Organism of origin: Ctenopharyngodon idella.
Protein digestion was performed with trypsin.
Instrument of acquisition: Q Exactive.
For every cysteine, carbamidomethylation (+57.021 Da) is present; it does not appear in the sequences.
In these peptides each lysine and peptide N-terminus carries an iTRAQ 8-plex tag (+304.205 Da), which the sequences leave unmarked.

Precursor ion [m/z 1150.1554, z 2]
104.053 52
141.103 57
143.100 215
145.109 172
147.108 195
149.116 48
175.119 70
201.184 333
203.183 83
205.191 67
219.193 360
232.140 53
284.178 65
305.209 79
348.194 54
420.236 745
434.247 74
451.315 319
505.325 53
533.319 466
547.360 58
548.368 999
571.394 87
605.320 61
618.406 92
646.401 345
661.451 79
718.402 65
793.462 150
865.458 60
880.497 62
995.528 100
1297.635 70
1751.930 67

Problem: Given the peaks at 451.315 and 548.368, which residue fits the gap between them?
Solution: The separation is 97.053, consistent with proline (P) at residue mass 97.053.

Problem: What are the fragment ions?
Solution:
548.37	y2
420.24	b1
533.32	b2
646.40	b3
451.32	y1
793.46	b4
995.53	b6
618.41	a3
661.45	y3
305.21	intact tag
1297.64	b10
1751.93	b14
880.50	b5
505.33	a2

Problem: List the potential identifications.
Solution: DLIFSDSASGLVELPK
Certainty: confident
Competing matches: none in contention

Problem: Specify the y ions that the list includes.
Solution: y1, y2 and y3.